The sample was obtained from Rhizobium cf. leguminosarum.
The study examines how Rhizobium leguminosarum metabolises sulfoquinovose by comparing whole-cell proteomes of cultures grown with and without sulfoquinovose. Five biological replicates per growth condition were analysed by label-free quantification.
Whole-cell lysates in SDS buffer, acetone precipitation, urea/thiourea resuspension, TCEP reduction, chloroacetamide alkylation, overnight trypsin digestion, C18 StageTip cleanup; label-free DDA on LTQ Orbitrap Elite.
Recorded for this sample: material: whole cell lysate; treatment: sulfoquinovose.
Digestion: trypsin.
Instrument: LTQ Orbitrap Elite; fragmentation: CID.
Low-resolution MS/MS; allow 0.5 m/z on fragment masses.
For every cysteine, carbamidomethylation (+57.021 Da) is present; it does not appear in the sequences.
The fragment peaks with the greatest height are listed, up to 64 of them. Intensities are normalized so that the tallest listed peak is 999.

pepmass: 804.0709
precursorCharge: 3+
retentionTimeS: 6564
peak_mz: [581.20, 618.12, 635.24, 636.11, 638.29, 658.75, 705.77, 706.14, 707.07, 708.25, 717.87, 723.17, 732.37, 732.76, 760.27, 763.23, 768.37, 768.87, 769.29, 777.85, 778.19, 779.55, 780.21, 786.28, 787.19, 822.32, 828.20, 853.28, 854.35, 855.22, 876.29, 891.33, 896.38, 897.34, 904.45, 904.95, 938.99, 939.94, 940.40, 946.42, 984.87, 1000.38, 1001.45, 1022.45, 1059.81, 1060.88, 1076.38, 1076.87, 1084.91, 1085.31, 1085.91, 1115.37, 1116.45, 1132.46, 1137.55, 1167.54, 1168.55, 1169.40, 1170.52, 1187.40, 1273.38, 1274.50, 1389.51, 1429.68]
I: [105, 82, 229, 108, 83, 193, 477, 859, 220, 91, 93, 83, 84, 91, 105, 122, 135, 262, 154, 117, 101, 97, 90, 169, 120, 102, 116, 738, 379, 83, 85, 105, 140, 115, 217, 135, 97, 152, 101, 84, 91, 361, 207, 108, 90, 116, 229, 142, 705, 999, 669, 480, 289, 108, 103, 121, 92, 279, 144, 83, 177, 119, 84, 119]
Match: IKPPLCLSIDSADFFADMLEK (about even) or IKPPLCISIDSADFFADMLEK (about even)
These differ only by I and L, which have the same mass.
Neutral mass: 2409.191 Da
Labelled peaks under the best match: y5-NH3 618.12; y5 635.24; y5 13C 636.11; b13^2+ 705.77; y6 706.14; y6 13C 707.07; b14^2+ 779.55; b7 822.32; y7 853.28; y7 13C 854.35; y8 1000.38; y8 13C 1001.45; b9 1022.45; y19^2+ 1085.31; y9 1115.37; y9 13C 1116.45; b20^2+ 1132.46; b10 1137.55; y11 1273.38; y11 13C 1274.50